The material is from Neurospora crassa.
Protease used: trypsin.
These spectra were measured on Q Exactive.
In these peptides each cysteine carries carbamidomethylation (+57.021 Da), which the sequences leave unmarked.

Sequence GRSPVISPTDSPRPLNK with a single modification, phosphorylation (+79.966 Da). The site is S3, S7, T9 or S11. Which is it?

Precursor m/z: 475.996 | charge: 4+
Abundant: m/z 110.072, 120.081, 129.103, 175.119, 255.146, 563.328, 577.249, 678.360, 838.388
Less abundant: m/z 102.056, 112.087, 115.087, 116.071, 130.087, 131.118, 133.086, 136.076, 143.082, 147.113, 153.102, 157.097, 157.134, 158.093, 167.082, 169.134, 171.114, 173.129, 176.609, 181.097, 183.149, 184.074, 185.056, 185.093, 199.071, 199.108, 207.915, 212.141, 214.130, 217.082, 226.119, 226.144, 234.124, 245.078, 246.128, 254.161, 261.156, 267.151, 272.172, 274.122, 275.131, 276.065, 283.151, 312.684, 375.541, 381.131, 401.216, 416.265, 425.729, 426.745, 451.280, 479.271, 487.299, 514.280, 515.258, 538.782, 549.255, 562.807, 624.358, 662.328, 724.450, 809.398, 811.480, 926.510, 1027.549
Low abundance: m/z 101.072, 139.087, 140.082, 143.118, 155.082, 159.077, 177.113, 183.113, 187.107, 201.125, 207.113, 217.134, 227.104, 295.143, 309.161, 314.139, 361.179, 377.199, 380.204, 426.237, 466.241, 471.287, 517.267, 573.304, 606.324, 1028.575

S3 is the modified position, so the peptide reads GRS[Phospho]PVISPTDSPRPLNK. Take b(3)+ at 381.131, b(5)+ at 577.249 and y(11)++ at 606.324: this evidence fits S3 and not S7. S3 fits b(3)+ at 381.131, y(10)++ at 562.807 and b(5)+ at 577.249; the alternative, T9, fails to. Fits S3, not S11: b(3)+ at 381.131, y(10)++ at 562.807 and b(5)+ at 577.249.

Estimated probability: 99%
Identified fragments: immonium R-NH3 112.087, y(1)-H2O+ 129.103, y(1)-NH3+ 130.087, y(1)+ 147.113, b(2)+ 214.130, y(2)+ 261.156, b(3)-H3PO4+ 283.151, y(10)+++ 375.541, b(4)-H3PO4+ 380.204, b(3)+ 381.131, b(5)-H3PO4+ 479.271, y(9)++ 514.280, a(5)+ 549.255, y(10)++ 562.807, b(5)+ 577.249, y(11)++ 606.324, y(6)+ 724.450, y(7)+ 811.480, y(8)+ 926.510, y(9)+ 1027.549